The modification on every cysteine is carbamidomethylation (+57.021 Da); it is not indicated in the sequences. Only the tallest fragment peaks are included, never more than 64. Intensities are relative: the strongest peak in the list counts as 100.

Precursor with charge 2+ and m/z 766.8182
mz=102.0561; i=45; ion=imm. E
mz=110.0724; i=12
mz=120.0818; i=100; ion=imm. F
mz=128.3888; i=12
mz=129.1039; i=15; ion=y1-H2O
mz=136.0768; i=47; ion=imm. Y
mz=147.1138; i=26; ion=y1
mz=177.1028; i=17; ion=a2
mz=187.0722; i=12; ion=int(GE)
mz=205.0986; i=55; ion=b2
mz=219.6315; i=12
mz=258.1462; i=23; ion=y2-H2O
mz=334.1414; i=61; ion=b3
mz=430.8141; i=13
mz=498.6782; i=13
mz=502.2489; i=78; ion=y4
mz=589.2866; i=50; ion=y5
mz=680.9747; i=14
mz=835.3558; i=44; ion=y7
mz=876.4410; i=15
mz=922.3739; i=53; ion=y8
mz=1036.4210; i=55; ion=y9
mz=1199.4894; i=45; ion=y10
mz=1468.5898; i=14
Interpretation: FGEYNSN[Deamidated]MSPEEK - 0.98
Modifications: deamidation on N7 | Formula: C65H93N15O26S | Calculated monoisotopic mass: 1531.6137 Da | Mass error: +5.3 ppm | Bonds covered: 8 of 12 | Protein match: Nucleolar protein 14 (NOP14, P78316) | Position in protein: 88-100

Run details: Sample origin: Homo sapiens. The sample: strain: HMEC; material: cell line. Proteolysis: trypsin. MS2 fragmentation method: HCD.